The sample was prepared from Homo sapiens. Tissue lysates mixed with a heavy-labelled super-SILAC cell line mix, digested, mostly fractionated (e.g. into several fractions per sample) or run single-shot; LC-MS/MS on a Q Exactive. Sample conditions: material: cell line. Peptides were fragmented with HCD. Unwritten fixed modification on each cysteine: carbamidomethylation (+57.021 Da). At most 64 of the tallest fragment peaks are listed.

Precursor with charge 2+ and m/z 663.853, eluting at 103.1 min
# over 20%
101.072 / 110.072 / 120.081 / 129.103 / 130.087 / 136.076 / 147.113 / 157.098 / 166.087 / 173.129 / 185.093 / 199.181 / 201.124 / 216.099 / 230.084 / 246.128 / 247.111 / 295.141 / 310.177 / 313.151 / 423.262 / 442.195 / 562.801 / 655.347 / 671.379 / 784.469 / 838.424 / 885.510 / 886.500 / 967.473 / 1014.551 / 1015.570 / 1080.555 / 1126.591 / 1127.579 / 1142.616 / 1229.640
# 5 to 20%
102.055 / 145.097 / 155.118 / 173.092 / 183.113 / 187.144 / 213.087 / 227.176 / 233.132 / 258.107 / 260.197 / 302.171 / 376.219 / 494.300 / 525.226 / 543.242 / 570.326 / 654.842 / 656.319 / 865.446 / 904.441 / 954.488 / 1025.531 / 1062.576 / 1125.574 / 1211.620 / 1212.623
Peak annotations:
m/z 101.07: immonium Q
m/z 102.06: immonium E
m/z 120.08: immonium F
m/z 129.10: y1-H2O
m/z 130.09: y1-NH3
m/z 136.08: immonium Y
m/z 147.11: y1
m/z 157.10: a2
m/z 185.09: b2
m/z 216.10: int. SQ
m/z 258.11: int. QE
m/z 295.14: b3-H2O
m/z 310.18: y2
m/z 313.15: b3
m/z 423.26: y3
m/z 442.20: b4
m/z 525.23: b5-H2O
m/z 543.24: b5
m/z 562.80: y9-H2O++
m/z 570.33: y4
m/z 654.84: precursor-H2O++
m/z 655.35: precursor-NH3++
m/z 656.32: b6
m/z 671.38: y5
m/z 784.47: y6
m/z 885.51: y7
m/z 904.44: b8
m/z 1014.55: y8
m/z 1125.57: y9-NH3
m/z 1142.62: y9
m/z 1211.62: y10-H2O
m/z 1212.62: y10-NH3
m/z 1229.64: y10
Call: PSQETITFLYK
Match confidence: firm, 99%
Mods: none
Theoretical neutral mass: 1325.6867 Da
Matched intensity: 61%
Backbone bonds with an ion: 10 of 10
Protein match: DNA mismatch repair protein Msh6 (MSH6, P52701)
Organism: Homo sapiens
Precursor neutral mass: 1325.691 Da
Stretches of unproven order: none